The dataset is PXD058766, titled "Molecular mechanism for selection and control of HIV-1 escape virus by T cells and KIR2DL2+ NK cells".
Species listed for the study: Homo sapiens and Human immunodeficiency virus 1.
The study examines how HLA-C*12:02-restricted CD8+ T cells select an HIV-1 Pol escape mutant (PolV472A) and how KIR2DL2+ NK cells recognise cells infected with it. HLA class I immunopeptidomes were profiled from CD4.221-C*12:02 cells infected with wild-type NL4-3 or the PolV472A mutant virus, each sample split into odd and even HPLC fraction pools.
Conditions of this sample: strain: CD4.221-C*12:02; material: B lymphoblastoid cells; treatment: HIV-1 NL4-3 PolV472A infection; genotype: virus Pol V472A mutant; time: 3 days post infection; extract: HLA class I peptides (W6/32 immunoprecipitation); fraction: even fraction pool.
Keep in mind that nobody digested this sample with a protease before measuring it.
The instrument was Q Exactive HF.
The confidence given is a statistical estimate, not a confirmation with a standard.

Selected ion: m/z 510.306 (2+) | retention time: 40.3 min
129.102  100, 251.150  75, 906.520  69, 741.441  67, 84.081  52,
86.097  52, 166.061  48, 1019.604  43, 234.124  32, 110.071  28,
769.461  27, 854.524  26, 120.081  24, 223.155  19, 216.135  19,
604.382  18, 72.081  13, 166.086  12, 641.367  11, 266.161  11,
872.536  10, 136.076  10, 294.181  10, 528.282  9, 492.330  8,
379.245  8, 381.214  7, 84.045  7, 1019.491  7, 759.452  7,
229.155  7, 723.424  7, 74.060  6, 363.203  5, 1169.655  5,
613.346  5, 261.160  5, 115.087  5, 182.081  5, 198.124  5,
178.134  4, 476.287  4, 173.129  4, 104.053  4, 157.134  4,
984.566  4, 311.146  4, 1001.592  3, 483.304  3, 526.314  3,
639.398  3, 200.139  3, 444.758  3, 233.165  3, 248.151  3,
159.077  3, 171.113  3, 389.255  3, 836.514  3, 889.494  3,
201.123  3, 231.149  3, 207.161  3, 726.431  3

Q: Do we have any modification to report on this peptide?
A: No reportable modification.

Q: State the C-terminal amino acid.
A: Phenylalanine [F].

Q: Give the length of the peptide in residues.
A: Length: 8 residues.

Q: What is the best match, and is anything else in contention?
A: IHKIFSKF (prob. 99%)

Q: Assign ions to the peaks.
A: y1 at 166.086 | y2 at 294.181 | y3 at 381.214 | y4 at 528.282 | y5 at 641.367 | y6 at 769.461 | y7 at 906.520 | b2 at 251.150 | b3 at 379.245 | b4 at 492.330 | b5 at 639.398 | b6 at 726.431 | b7 at 854.524 | y3-H2O at 363.203 | y7-NH3 at 889.494 | y7-H2O^2 at 444.758 | b7-H2O at 836.514 | a2 at 223.155 | parent at 1019.604 | internal SK-H2O at 198.124 | internal SK at 216.135 | internal IF-CO at 233.165 | internal IF at 261.160 | internal HK at 266.161 | internal KIF at 389.255 | internal KIFS at 476.287 | internal HKIF at 526.314 | imm. K-NH3 at 84.081 | imm. L/I at 86.097 | imm. H at 110.071 | imm. F at 120.081